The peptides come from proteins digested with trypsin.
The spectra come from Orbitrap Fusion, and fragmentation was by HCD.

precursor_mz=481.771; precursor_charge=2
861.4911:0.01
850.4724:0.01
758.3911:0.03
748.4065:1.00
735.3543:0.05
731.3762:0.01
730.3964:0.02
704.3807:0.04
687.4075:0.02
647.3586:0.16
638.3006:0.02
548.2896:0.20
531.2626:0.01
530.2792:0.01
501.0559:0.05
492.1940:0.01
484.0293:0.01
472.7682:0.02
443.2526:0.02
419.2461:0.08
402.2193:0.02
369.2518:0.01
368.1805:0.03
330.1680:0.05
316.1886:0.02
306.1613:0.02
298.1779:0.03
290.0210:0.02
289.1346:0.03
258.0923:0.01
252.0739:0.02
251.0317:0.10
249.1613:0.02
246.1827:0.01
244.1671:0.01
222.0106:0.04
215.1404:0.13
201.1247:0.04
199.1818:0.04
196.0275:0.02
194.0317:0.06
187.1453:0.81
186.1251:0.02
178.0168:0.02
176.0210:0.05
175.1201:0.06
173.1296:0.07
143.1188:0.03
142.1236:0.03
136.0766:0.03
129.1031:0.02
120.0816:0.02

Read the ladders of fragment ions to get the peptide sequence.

The neutral mass calculated from the precursor m/z 481.771 and charge 2+ is 961.527 Da.

The y ions, taken from the C-terminus, build up from water plus a proton (19.018):
y1 175.1201: +156.1023 = R
y2 306.1613: +131.0412 = M
y3 419.2461: +113.0848 = L/I
y4 548.2896: +129.0435 = E
y5 647.3586: +99.0690 = V
y6 748.4065: +101.0479 = T
y7 861.4911: +113.0846 = L/I
The last y ion falls 101.04 short of MH+, which corresponds to T

From the N-terminus, the b series, with one proton (1.007) as its origin:
b2 215.1404: +214.1331 = a gap (could be L/I + T, in either order)
b3 316.1886: +101.0482 = T

The peptide in the match is TITVEIMR, at 961.527 Da by calculation. The steps do not tell L from I, so the letters chosen there are not shown by the ladders.

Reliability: 99%
Labelled peaks: internal-TV-CO at 173.1296; y1 at 175.1201; a2 at 187.1453; internal-TV at 201.1247; b2 at 215.1404; y2-NH3 at 289.1346; b3-H2O at 298.1779; y2 at 306.1613; b3 at 316.1886; internal-TVE at 330.1680; y3-NH3 at 402.2193; y3 at 419.2461; internal-ITVE at 443.2526; precursor-H2O++ at 472.7682; y4-H2O at 530.2792; y4-NH3 at 531.2626; y4 at 548.2896; y5 at 647.3586; y6-H2O at 730.3964; y6-NH3 at 731.3762; y6 at 748.4065; y7 at 861.4911